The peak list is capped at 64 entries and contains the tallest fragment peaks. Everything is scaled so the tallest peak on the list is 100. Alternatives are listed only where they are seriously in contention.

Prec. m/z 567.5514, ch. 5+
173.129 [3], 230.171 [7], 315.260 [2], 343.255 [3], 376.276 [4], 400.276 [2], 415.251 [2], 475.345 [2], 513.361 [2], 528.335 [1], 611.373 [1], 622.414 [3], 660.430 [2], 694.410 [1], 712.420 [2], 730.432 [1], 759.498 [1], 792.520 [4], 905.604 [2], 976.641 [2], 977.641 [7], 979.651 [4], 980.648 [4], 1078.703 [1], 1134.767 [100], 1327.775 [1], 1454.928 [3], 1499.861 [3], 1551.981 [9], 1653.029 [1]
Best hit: [+229.1629]-NALTTLAGPLTPPVK[+229.1629]HFQLK[+229.1629]
Match probability: 90%
Mods: a TMT 6/10/11-plex tag on the N-terminus, a TMT 6/10/11-plex tag on K15 and a TMT 6/10/11-plex tag on K20; Error: +0.3 ppm; Intensity explained: 18%; Bonds covered: 7 of 19; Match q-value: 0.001; Protein: Negative elongation factor A (NELFA, Q9H3P2); Protein positions: 147-166; Organism: Homo sapiens
Annotation: whole tag at 230.17; y1 at 376.28; b2 at 415.25; b3 at 528.34; b4-H2O at 611.37; b5-H2O at 712.42; b5 at 730.43; y8 at 1454.93; y9 at 1551.98; y10 at 1653.03

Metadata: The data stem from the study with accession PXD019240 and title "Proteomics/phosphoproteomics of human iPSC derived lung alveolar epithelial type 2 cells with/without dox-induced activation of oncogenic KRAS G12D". This one is from Homo sapiens. Sample conditions: strain: iPSC line with NKX2-1 GFP and SFTPC tdTomato reporters; material: iPSC-derived alveolar epithelial type 2 cells; genotype: doxycycline-inducible KRAS G12D in AAVS1; extract: whole proteome; tmt mix: doxycycline vs vehicle. Protein digestion was performed with trypsin. The mass spectrometer was Q Exactive HF-X. Processing: isotope clusters collapsed and converted to charge 1; other peaks left as measured.